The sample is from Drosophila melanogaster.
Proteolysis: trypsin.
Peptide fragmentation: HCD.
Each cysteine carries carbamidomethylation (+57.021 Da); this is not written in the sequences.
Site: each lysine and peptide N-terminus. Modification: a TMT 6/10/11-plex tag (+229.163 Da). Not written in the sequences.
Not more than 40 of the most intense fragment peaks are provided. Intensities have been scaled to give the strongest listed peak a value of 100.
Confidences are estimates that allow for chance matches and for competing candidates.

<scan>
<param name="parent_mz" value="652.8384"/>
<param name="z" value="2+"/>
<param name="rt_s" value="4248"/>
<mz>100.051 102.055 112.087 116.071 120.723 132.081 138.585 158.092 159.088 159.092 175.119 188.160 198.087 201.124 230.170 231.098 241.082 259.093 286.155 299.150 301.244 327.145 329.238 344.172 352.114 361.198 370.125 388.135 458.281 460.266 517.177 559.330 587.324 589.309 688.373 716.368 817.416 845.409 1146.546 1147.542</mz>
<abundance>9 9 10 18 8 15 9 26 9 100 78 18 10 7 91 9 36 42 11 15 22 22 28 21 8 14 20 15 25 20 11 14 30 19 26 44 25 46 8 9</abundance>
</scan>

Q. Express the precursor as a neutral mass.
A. The calculation (m/z − 1.00728) × 2 returns 1303.662 Da.

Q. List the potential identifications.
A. VEEEEVWR
How sure: very high

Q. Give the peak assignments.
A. 102.055 [imm E]; 112.087 [imm R-NH3]; 158.092 [y1-NH3]; 159.092 [imm W]; 175.119 [y1]; 230.170 [intact tag]; 231.098 [internal EE-CO]; 241.082 [internal EE-H2O]; 259.093 [internal EE]; 286.155 [y4-H2O(2+)]; 301.244 [a1]; 329.238 [b1]; 344.172 [y2-NH3]; 361.198 [y2]; 370.125 [internal EEE-H2O]; 388.135 [internal EEE]; 458.281 [b2]; 460.266 [y3]; 517.177 [internal EEEE]; 559.330 [a3]; 587.324 [b3]; 589.309 [y4]; 688.373 [a4]; 716.368 [b4]; 817.416 [a5]; 845.409 [b5]

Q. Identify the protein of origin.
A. DNA topoisomerase 1 (Top1, P30189), residues 420 to 427 (shared; other genes: 1).

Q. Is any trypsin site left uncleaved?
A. Missed sites: 0.